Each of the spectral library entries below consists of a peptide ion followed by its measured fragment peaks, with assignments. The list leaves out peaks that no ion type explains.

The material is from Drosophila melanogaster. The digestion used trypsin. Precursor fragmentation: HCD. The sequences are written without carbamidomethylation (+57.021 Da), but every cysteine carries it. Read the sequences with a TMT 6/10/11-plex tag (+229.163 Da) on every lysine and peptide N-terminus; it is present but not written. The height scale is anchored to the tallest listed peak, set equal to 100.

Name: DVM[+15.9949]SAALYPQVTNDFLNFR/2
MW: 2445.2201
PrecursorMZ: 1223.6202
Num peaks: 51
120.081 9 imm F
136.076 11 imm Y
175.119 30 y(1)
226.119 19 int(PQ)
230.170 30 cleaved tag
305.161 6 y(2)-NH3
317.202 15 a(1)
322.188 9 y(2)
325.188 13 int(PQV)
331.125 5 int(TND)
345.197 78 b(1)
375.203 6 int(FLN)
377.146 5 int(NDF)
416.271 85 a(2)
419.204 13 y(3)-NH3
426.235 6 int(PQVT)
436.232 8 y(3)
444.266 40 b(2)
527.304 18 b(3)-CH4SO
549.315 7 y(4)
591.305 7 b(3)
614.336 27 b(4)-CH4SO
655.306 13 int(PQVTND)
678.334 13 b(4)
685.373 46 b(5)-CH4SO
696.384 100 y(5)
721.377 7 a(5)
749.372 14 b(5)
756.410 88 b(6)-CH4SO
792.416 6 a(6)
811.411 8 y(6)
820.409 30 b(6)
869.495 68 b(7)-CH4SO
908.426 5 y(7)-NH3
925.454 9 y(7)
933.494 23 b(7)
1026.502 14 y(8)
1032.558 33 b(8)-CH4SO
1096.556 15 b(8)
1125.570 11 y(9)
1191.620 39 p-CH4SO++
1253.633 5 y(10)
1333.655 12 y(11)-NH3
1350.682 98 y(11)
1513.745 39 y(12)
1626.828 27 y(13)
1697.865 21 y(14)
1768.904 23 y(15)
1855.936 17 y(16)
1938.972 19 y(17)-CH4SO
2038.041 13 y(18)-CH4SO
Chance of being right: 99%

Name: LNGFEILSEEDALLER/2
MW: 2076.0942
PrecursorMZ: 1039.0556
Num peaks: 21
102.055 9 imm E
112.087 6 imm R-NH3
120.081 19 imm F
158.092 8 y(1)-NH3
175.119 43 y(1)
230.170 100 cleaved tag
287.135 13 y(2)-NH3
304.161 6 y(2)
315.259 17 a(1)
319.140 6 int(NGF)
343.254 15 b(1)
346.125 8 int(SEE)
448.181 5 int(NGFE)
457.297 9 b(2)
514.318 14 b(3)
601.366 32 y(5)
633.393 14 a(4)
661.387 9 b(4)
762.436 9 a(5)
790.431 31 b(5)
903.515 8 b(6)
Chance of being right: 99%

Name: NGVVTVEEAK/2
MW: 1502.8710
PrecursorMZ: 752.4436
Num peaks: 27
201.124 5 int(VT)
230.171 100 cleaved tag
316.219 11 a(1)
344.214 28 b(1)
373.240 5 a(2)
376.276 32 y(1)
401.236 40 b(2)
447.314 28 y(2)
472.310 34 a(3)
500.304 59 b(3)
558.347 6 y(3)-H2O
571.378 6 a(4)
576.357 18 y(3)
599.373 31 b(4)
682.410 7 b(5)-H2O
687.385 5 y(4)-H2O
700.421 23 b(5)
705.400 21 y(4)
771.493 4 a(6)
781.479 3 b(6)-H2O
799.490 10 b(6)
804.469 10 y(5)
905.516 19 y(6)
928.534 9 b(7)
1004.587 12 y(7)
1057.575 9 b(8)
1160.676 4 y(9)
Chance of being right: 99%

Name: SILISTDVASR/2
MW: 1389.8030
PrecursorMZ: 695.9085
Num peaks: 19
112.087 15 imm R-NH3
158.093 20 y(1)-NH3
175.119 69 y(1)
199.181 17 int(IL-CO)
201.124 17 int(IS)
227.176 15 int(IL)
230.170 82 cleaved tag
245.125 28 y(2)-NH3
262.151 10 y(2)
289.208 27 a(1)
316.162 25 y(3)-NH3
317.202 80 b(1)
333.188 12 y(3)
402.292 26 a(2)
430.286 54 b(2)
432.257 100 y(4)
543.371 56 b(3)
656.455 20 b(4)
959.565 21 b(7)
Chance of being right: 99%

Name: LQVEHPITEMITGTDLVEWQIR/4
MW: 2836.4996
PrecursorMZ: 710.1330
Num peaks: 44
110.072 39 imm H
141.066 14 int(TG-H2O)
158.093 17 y(1)-NH3
159.077 16 int(TG)
159.092 29 imm W
175.119 52 y(1)
183.150 24 int(PI-CO)
201.124 14 int(VE-CO)
211.145 9 int(PI)
229.119 9 int(VE)
230.171 17 cleaved tag
231.098 8 int(TE)
271.177 9 y(2)-NH3
288.204 13 y(2)
294.182 9 int(PIT-H2O)
312.192 8 int(PIT)
315.146 9 int(WQ)
343.255 7 b(1)
362.139 8 int(TEM)
375.152 8 int(TGTD)
416.262 17 y(3)
418.746 54 b(5)++
441.235 18 int(PITE)
467.273 15 b(6)++
471.314 14 b(2)
523.815 31 b(7)++
565.333 32 b(8)-H2O++
565.835 36 b(8)-H2O++ 13C
570.383 17 b(3)
572.277 8 int(PITEM)
574.339 16 b(8)++
602.342 49 y(4)
629.855 45 b(9)-H2O++
630.356 46 b(9)-H2O++ 13C
638.860 100 b(9)++
699.426 65 b(4)
704.381 41 b(10)++
704.882 51 b(10)++ 13C
731.385 74 y(5)
808.491 14 a(5)
830.454 47 y(6)
836.485 79 b(5)
943.538 13 y(7)
1058.566 8 y(8)
Chance of being right: 99%

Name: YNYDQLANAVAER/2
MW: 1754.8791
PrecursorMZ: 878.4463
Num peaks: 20
136.076 29 imm Y
158.093 32 y(1)-NH3
175.119 48 y(1)
230.170 100 cleaved tag
257.125 9 int(ANA)
356.194 9 int(ANAV)
365.238 23 a(1)
393.141 10 int(NYD)
393.234 18 b(1)
474.267 12 y(4)
479.282 10 a(2)
507.276 30 b(2)
642.320 8 y(6)-NH3
670.339 10 b(3)
785.367 47 b(4)
885.433 10 a(5)
913.424 39 b(5)
954.500 10 y(9)-NH3
971.526 12 y(9)
1026.513 15 b(6)
Chance of being right: 99%